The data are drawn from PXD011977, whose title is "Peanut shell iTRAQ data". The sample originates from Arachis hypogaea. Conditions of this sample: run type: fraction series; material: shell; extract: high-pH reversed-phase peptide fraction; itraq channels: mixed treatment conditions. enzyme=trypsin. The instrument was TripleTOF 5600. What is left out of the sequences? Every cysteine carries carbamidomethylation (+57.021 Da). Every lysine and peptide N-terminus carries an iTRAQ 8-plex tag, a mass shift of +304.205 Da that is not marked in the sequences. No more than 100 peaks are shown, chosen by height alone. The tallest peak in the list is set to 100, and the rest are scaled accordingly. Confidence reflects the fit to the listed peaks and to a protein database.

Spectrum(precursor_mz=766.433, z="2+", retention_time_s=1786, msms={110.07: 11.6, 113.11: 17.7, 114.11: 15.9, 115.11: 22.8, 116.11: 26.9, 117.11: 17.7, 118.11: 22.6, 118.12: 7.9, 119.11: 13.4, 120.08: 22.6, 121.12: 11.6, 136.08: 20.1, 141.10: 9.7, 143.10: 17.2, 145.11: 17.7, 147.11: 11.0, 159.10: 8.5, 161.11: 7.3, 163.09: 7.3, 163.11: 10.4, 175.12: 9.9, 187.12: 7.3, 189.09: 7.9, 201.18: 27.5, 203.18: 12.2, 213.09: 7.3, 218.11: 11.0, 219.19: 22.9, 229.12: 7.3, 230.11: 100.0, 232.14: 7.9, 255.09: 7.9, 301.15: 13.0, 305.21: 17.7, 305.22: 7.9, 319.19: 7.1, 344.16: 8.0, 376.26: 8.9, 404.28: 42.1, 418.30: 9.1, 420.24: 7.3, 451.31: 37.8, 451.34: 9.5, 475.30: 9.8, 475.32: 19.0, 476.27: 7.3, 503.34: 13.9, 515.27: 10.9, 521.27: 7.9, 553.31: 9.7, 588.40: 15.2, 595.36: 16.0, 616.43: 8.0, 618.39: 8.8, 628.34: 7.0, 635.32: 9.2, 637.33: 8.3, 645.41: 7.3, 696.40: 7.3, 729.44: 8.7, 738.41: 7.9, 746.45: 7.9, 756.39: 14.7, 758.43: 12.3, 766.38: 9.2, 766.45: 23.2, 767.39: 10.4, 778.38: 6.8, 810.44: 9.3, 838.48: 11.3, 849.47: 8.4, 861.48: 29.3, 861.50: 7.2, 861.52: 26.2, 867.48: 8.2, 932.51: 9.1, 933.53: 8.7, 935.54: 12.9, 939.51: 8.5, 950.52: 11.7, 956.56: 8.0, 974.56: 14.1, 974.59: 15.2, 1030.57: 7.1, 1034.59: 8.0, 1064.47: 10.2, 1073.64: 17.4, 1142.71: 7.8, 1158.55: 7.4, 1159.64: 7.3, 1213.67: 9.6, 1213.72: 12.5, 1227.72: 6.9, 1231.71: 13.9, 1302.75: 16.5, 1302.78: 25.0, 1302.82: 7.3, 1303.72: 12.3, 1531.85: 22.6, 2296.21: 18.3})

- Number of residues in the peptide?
  Residue count: 13.

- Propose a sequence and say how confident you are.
  VALGTDIVSAAPN
Probability correct: 0.99

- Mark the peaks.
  {"230.11": "y2 +PN", "301.15": "y3 +A", "404.28": "b1 +V", "475.32": "b2 +A", "588.40": "b3 +L", "645.41": "b4 +G", "861.50": "b6 +TD", "974.59": "b7 +I", "1073.64": "b8 +V", "1231.71": "b10 +SA", "1302.75": "b11 +A", "213.09": "y2-17", "956.56": "b7-18", "1213.72": "b10-18", "1531.85": "precursor", "113.11": "reporter ion", "114.11": "reporter ion", "115.11": "reporter ion", "116.11": "reporter ion", "117.11": "reporter ion", "118.11": "reporter ion", "118.12": "reporter ion", "119.11": "reporter ion", "121.12": "reporter ion"}

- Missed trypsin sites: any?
  Missed sites: 0.

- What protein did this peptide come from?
  Glutaredoxin-dependent peroxiredoxin (Ahy_B04g069410, A0A444ZCL3), residues 35 to 47 (not unique: other genes encoding it, 1).

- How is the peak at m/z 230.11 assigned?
  Peak m/z 230.11 -> y2: the last 2 residues (PN), charge 1+.

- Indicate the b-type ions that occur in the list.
  b1, b2, b3, b4, b6, b7, b8, b10 and b11.